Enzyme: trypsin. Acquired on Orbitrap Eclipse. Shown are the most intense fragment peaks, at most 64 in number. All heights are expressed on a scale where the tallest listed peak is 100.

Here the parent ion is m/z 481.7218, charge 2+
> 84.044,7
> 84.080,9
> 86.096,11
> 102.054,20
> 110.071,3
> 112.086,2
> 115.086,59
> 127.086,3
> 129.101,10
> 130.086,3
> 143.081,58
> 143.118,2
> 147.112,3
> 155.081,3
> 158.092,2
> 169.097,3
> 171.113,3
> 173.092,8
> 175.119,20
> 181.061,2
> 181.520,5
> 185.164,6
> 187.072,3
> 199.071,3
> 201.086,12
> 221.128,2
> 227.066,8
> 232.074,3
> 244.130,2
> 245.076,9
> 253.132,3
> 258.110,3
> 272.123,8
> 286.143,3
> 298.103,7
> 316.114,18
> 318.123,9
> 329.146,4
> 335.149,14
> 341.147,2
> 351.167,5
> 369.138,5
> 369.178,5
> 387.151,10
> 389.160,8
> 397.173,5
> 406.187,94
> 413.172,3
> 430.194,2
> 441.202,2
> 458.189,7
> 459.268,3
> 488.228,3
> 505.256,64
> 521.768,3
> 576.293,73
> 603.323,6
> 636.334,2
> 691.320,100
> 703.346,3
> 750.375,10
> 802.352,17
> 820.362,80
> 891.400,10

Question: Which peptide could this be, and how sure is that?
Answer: AAEDAVAC[+57.0215]R
Certainty: confident
Next best: n/a

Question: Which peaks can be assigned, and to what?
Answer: 691.320 (y6), 406.187 (y3), 820.362 (y7), 576.293 (y5), 505.256 (y4), 115.086 (a2), 143.081 (b2), 102.054 (Imm-E), 175.119 (y1), 316.114 (AED internal), 802.352 (y7-H2O), 335.149 (y2), 201.086 (AE internal), 387.151 (b4), 891.400 (y8), 245.076 (ED internal), 318.123 (y2-NH3), 272.123 (b3), 173.092 (AE-CO internal), 389.160 (y3-NH3), 227.066 (ED-H2O internal), 84.044 (Imm-E-H2O), 298.103 (AED-H2O internal), 458.189 (b5), 369.138 (b4-H2O), 232.074 (AC[+57.0215] internal), 187.072 (DA internal), 171.113 (AV internal), 488.228 (y4-NH3), 253.132 (y4^2), 430.194 (a5), 143.118 (AV-CO internal), 112.086 (Imm-R-NH3), 244.130 (a3), 158.092 (y1-NH3)

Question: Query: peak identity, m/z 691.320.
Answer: The m/z 691.320 peak is y6, meaning the last 6 residues (DAVACR), charge 1+.